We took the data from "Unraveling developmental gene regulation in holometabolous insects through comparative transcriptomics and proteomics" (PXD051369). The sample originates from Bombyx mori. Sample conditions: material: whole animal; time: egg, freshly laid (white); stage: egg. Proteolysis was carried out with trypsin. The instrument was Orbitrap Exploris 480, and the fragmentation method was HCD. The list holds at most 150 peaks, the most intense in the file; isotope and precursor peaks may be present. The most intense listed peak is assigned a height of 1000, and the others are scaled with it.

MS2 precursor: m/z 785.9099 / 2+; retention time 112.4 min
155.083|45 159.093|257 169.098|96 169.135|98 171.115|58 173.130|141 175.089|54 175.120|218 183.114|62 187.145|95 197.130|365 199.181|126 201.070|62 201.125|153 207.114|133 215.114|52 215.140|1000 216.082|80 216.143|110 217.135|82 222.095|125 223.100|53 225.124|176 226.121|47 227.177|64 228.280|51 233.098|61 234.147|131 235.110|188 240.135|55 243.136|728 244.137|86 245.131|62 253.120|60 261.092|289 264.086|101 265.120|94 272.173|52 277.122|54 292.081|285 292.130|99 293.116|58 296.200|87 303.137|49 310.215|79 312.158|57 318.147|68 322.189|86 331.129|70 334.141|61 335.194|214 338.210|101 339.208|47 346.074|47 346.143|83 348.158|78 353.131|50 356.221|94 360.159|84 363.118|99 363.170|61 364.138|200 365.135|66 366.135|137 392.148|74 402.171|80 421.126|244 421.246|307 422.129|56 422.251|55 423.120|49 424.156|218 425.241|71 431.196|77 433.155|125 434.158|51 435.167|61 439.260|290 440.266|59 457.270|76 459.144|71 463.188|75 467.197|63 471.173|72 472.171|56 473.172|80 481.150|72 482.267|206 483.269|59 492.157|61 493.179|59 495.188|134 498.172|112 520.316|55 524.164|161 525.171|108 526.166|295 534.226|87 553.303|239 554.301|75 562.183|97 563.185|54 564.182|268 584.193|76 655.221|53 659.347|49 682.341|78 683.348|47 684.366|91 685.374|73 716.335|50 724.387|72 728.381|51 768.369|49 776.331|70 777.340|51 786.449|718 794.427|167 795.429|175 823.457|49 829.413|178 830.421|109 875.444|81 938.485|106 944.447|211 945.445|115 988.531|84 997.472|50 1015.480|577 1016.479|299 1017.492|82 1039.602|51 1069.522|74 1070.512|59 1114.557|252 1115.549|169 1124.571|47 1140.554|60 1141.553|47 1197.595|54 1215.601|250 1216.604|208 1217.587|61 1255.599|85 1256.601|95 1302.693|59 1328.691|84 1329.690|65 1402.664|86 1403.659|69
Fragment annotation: a2 (215.140); a2 iso1 (216.143); b2-18 (225.124); y2 (234.147); b2 (243.136); b2 iso1 (244.137); ADF internal (334.141); y3 (335.194); b3-18 (338.210); FEA internal (348.158); b3 (356.221); DFE internal (392.148); b4-18 (439.260); b4-18 iso1 (440.266); b4 (457.270); ADFE internal (463.188); y4 (482.267); y4 iso1 (483.269); y5 (553.303); y6 (682.341); y6 iso1 (683.348); b7-18 (724.387); y7 (829.413); y7 iso1 (830.421); y8 (944.447); y8 iso1 (945.445); y9-18 (997.472); y9 (1015.480); y9 iso1 (1016.479); y10 (1114.557); y11-18 (1197.595); y11 (1215.601); y11 iso1 (1216.604); y12 (1328.691); y12 iso1 (1329.690)
Candidates:
  ELLTVADFEAFTSK | 99%
Modifications: none
Calculated monoisotopic mass: 1569.7926 Da
Error: +8.0 ppm
Matched intensity: 36%
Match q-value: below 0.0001
Protein's organism: Bombyx mori